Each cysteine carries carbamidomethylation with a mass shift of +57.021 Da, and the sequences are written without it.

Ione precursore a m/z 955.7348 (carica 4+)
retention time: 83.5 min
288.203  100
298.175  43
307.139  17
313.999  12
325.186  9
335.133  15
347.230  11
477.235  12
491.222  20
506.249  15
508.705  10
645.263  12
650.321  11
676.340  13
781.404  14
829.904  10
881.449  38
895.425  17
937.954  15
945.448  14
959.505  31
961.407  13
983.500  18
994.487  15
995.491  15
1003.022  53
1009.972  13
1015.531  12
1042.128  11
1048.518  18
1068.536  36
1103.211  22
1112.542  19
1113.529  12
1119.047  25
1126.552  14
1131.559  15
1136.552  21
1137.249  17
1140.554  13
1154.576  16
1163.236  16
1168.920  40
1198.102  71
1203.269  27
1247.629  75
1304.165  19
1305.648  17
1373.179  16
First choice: LTTPTYGDLNHLVSATMSGVTTCLRFPGQLNADLR
Estimated confidence: 0.90
Next best: none found
Error: +0.4 ppm
Bonds covered: 13 of 34
Precursor neutral mass: 3818.910 Da
Order not fixed by the main ion series: L1-T3, T5-Y6, G7-H11, G19-V20, T21-D33, L34-R35
Fragment ions: y(2) 288.20; b(3)-H2O 298.18; y(15)++ 881.45; y(17)++ 959.51; y(18)-NH3++ 994.49; y(18)++ 1003.02; y(29)+++ 1048.52; y(19)++ 1068.54; y(20)++ 1119.05; y(31)+++ 1136.55; y(21)++ 1154.58; y(32)+++ 1168.92; y(22)++ 1198.10; y(23)++ 1247.63; y(24)++ 1304.17

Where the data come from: The biological source of the sample is Mus musculus. The sample: strain: C57BL/6; material: forebrain; time: postnatal day 0; genotype: wild type; treatment: Ythdf2 antibody pull-down; extract: co-immunoprecipitation, in-gel digest. Proteolytic enzyme: trypsin. Recorded with HCD fragmentation (instrument: Q Exactive Plus).